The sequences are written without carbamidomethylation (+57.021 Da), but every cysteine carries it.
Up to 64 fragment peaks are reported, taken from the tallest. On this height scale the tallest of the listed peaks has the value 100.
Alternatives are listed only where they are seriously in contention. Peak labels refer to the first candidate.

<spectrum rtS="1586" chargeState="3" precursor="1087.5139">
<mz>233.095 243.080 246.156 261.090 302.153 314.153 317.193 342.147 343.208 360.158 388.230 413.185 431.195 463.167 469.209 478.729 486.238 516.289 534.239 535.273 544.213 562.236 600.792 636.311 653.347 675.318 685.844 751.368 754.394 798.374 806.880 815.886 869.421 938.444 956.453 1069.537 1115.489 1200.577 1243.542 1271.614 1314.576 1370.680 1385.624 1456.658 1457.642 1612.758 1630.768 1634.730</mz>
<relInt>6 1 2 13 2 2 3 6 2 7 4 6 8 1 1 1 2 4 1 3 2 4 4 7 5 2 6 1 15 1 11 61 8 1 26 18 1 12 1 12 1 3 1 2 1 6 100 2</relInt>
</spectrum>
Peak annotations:
1630.768	b_15
815.886	b_15^2+
1370.680	y_13-H2O
685.844	y_13-H2O^2+
675.318	b_6-NH3
1612.758	b_15-H2O
806.880	b_15-H2O^2+
Plausible peptides:
#1 GYDVTRYVLACFGGAGGQHACLVADALGM[+15.9949]SK	0.60
Neutral mass: 3259.520 Da

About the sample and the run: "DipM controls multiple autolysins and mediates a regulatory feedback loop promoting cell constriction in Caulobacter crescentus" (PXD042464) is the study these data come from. The sample was obtained from Caulobacter vibrioides. The sample: strain: NA1000 derivative; material: cells; extract: anti-FLAG co-immunoprecipitation after formaldehyde crosslinking. Peptides were produced with trypsin as the protease. Which instrument and fragmentation? Q Exactive Plus and HCD.